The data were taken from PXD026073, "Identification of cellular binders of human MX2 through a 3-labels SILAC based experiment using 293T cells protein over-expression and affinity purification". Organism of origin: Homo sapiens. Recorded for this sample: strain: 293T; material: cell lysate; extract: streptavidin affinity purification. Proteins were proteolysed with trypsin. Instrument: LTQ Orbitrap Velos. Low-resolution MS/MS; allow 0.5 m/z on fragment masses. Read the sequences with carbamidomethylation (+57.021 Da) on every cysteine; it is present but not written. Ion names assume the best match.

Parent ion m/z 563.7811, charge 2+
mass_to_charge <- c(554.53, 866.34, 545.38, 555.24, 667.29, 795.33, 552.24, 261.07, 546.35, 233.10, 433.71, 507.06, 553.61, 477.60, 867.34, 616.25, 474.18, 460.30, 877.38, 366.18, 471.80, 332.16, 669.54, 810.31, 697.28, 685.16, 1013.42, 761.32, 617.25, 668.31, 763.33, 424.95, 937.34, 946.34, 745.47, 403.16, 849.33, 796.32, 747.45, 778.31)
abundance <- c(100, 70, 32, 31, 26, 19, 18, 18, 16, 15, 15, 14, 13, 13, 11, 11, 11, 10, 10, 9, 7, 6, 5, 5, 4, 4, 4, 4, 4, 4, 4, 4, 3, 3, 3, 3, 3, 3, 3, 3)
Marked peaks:
prec-H2O(2+): 554.53
y8: 866.34
y6: 667.29
y7: 795.33
y5: 552.24
b2: 261.07
a2: 233.10
y8(2+): 433.71
y9(2+): 507.06
y8+i: 867.34
b4: 460.30
y3: 366.18
b3: 332.16
y9: 1013.42
b7: 761.32
y6+i: 668.31
b9: 946.34
y8-NH3: 849.33
y7+i: 796.32
y7-NH3: 778.31
Best match: IFAQDGEGQR[Label:13C(6)]
Match confidence: secure, 99%
Molecular formula: C41[13C]6H73N15O17 | Calculated monoisotopic mass: 1125.5510 Da | Bonds covered: 7 of 9 | Neutral mass: 1125.548 Da | Order taken from the database: G6-E7, G8-Q9